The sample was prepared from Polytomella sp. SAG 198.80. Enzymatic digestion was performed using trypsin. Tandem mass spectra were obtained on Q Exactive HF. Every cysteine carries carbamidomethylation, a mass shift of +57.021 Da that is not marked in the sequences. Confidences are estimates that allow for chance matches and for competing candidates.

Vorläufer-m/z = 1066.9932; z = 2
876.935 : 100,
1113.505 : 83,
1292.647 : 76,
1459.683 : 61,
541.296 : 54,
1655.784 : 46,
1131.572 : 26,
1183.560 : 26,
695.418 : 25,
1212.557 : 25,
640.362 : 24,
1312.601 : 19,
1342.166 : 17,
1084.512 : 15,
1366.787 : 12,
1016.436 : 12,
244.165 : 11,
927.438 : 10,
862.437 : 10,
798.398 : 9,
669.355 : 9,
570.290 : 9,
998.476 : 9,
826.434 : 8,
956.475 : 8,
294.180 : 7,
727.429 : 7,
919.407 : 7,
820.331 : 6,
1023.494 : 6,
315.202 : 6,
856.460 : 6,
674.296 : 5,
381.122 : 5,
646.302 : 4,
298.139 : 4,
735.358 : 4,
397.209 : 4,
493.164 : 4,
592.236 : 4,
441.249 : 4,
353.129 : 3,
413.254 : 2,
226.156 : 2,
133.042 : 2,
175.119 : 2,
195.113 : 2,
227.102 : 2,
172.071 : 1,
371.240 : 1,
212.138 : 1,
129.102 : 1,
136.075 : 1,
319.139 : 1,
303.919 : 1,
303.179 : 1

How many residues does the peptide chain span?
A total of 19 residues.

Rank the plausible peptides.
YGCPPVFEVEEADVPEAPK
Probability correct: 99%

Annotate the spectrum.
y1-H2O 129.102
immonium C(cam) 133.042
immonium Y 136.075
int(PP) 195.113
y2-H2O 226.156
int(PE) 227.102
y2 244.165
int(PPV) 294.180
int(PEA) 298.139
y3 315.202
a3 353.129
b3 381.122
int(VPEA) 397.209
int(PPVF) 441.249
y5 541.296
int(PPVFE) 570.290
y6 640.362
a6 646.302
int(PPVFEV) 669.355
b6 674.296
y8 826.434
y16²⁺ 876.935
y10 1084.512
y13 1459.683

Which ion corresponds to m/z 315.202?
The signal at m/z 315.202 is annotated y3: the last 3 residues (APK), charge 1+.

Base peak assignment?
m/z 876.935 = y16²⁺; the last 16 residues (PPVFEVEEADVPEAPK), charge 2+.

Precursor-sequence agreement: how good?
We calculate m/z 1066.9959, so the error is -2.5 ppm.

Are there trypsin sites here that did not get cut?
No, none.